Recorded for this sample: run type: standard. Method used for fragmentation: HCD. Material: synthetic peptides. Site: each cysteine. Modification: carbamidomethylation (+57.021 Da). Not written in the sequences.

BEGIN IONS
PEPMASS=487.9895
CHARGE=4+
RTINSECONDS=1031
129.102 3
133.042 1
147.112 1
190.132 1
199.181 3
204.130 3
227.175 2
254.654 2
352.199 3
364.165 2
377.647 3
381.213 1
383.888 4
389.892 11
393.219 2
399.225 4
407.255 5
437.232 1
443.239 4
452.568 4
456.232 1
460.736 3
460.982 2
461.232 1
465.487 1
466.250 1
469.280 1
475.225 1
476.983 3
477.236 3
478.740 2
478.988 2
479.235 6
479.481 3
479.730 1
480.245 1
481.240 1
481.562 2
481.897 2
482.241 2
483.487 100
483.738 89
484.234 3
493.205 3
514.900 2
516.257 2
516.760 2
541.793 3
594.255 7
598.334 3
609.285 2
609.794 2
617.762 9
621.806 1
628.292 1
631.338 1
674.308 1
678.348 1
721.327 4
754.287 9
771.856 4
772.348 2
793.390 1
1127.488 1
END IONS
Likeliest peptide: RIHTGEKPYICTECGK
Match probability: 0.99
Mods: only the fixed ones
Elemental formula: C82H133N25O26S2
Calculated mass: 1947.9295 Da
Precursor error: -0.3 ppm
Bonds covered: 10 of 15
Measured neutral mass: 1947.929 Da
Residues whose order the peaks leave open: R1-H3, G5-E6, P8-Y9, C14-G15
Matched peaks: y(1)-H2O 129.102, imm(C(cam)) 133.042, y(1) 147.112, b(4)^2 254.654, int IHT 352.199, y(3) 364.165, y(6)^2 377.647, b(10)^3 399.225, b(3) 407.255, b(11)^3 452.568, precursor-H2O^4 483.487, precursor-NH3^4 483.738, y(4) 493.205, y(13)^3 514.900, b(9)^2 541.793, y(5) 594.255, b(10)^2 598.334, y(10)^2 628.292, b(11)^2 678.348, y(12)^2 721.327, y(6) 754.287, y(13)^2 771.856, b(13)^2 793.390, y(9) 1127.488